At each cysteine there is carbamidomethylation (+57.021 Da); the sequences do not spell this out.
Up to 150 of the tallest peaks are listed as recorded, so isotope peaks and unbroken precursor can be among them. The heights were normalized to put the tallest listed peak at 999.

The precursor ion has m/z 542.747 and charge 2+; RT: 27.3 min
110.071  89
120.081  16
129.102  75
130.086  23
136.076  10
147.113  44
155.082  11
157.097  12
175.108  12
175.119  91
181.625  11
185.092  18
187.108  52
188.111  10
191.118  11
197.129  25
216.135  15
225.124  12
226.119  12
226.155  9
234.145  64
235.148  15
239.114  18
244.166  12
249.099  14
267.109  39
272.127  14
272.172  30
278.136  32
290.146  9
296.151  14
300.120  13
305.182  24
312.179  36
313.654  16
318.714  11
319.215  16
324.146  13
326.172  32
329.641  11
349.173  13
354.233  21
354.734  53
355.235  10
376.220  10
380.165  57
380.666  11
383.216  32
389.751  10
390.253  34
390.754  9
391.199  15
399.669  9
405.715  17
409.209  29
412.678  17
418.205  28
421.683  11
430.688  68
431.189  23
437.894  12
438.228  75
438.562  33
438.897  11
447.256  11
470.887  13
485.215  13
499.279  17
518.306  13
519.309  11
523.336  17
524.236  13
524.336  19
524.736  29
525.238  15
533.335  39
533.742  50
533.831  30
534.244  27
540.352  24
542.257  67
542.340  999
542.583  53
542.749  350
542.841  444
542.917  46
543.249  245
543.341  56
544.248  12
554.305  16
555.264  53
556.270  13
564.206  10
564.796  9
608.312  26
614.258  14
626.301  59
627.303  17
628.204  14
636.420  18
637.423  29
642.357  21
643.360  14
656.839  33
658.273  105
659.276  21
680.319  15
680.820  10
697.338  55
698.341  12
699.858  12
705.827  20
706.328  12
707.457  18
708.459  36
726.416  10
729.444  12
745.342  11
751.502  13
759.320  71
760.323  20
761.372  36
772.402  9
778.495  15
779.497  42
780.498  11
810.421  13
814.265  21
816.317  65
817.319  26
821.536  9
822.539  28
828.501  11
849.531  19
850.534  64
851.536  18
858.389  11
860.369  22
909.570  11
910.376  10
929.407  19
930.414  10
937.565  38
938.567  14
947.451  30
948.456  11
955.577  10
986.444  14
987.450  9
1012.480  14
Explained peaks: 175.119: y(1) +R | 312.179: y(2) +H | 383.216: y(3) +A | 272.127: y(4)++ +C | 658.273: y(5) +D | 329.641: y(5)++ | 759.320: y(6) +T | 380.165: y(6)++ | 860.369: y(7) +T | 430.688: y(7)++ | 225.124: b(2) +[-17.0265]-QL | 326.172: b(3) +T | 910.376: b(8) | 525.238: y(4)-H2O | 421.683: y(7)-H2O++ | 409.209: b(4)-H2O | 524.236: b(5)-H2O | 197.129: a(2) | 533.742: precursor-H2O++ | 542.749: precursor++ | 110.071: immonium H | 380.666: y(6)++ M+1 | 431.189: y(7)++ M+1 | 534.244: precursor-H2O++ M+1 | 543.249: precursor++ M+1 | 659.276: y(5) M+1 | 760.323: y(6) M+1
Sequences that fit:
  [-17.0265]-QLTTDCAHR	0.99
PTMs: cyclisation to pyroglutamate on the N-terminus; Monoisotopic mass: 1083.4767 Da; Explained intensity: 26%; Protein match: Amino acid transporter (Slc1a5, A0A3L7H4J3); Location: 217-225; Observed mass: 1083.479 Da; Order taken from the database: Q1-L2
Probably mixed in: HEAFESDLAAHQDR, charge 3, m/z 542.58; its peaks: 267.109: b(2) | 290.146: y(2) | 418.205: y(3) | 485.215: b(4) | 555.264: y(4) | 614.258: b(5) | 626.301: y(5) | 697.338: y(6) | 810.421: y(7) | 816.317: b(7) | 929.407: b(8) | 1012.480: y(9)

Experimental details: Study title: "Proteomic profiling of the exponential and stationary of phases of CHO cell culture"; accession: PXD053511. The sample comes from Cricetulus griseus. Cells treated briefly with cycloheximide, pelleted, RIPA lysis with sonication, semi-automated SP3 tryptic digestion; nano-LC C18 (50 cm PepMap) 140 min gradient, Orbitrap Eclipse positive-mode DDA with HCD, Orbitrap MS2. Recorded for this sample: strain: CHO-K1GS (non-antibody producing); material: cell pellet; medium: CD FortiCHO with 4 mM L-glutamine; treatment: cycloheximide before harvest; dose: 100 µg/ml for 5 min; time: 96 h (exponential phase). Cleaved with trypsin. Spectra from Orbitrap Eclipse, fragmentation method HCD.